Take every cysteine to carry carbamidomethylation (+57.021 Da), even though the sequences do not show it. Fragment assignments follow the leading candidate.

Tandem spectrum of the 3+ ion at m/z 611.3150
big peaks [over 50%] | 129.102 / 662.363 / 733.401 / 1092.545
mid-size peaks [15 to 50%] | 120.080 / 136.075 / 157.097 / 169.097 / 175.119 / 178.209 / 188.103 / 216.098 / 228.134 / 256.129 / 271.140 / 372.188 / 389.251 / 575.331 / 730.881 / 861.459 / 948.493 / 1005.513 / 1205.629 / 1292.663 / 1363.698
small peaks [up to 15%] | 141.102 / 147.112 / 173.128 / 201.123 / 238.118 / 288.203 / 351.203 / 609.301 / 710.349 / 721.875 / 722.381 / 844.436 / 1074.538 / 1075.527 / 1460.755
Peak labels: [(175.119, "y1"), (288.203, "y2"), (389.251, "y3"), (575.331, "y4"), (662.363, "y5"), (733.401, "y6"), (861.459, "y7"), (948.493, "y8"), (1005.513, "y9"), (1092.545, "y10"), (1205.629, "y11"), (1292.663, "y12"), (1363.698, "y13"), (1460.755, "y14"), (730.881, "y14(2+)"), (844.436, "y7-17"), (1074.538, "y10-18"), (1075.527, "y10-17"), (721.875, "y14-18(2+)"), (141.102, "internal-PA-28"), (169.097, "internal-PA"), (173.128, "internal-SL-28"), (188.103, "internal-SQ-28"), (201.123, "internal-SL"), (216.098, "internal-SQ"), (238.118, "internal-PAS-18"), (256.129, "internal-PAS"), (722.381, "y14-18(2+) M+1")]
Peptide: [Acetyl]-IN[Deamidated]TPASLSGSQASWTLR
Match probability: 0.85
Other contenders: none
PTMs: acetylation on the N-terminus and deamidation on N2 | Precursor mass error: +6.5 ppm | Bonds covered: 14 of 16 | Order not fixed by the main ion series: I1-T3

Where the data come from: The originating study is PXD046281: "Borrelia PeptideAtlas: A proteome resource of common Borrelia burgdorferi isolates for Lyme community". The sample is from Borreliella burgdorferi. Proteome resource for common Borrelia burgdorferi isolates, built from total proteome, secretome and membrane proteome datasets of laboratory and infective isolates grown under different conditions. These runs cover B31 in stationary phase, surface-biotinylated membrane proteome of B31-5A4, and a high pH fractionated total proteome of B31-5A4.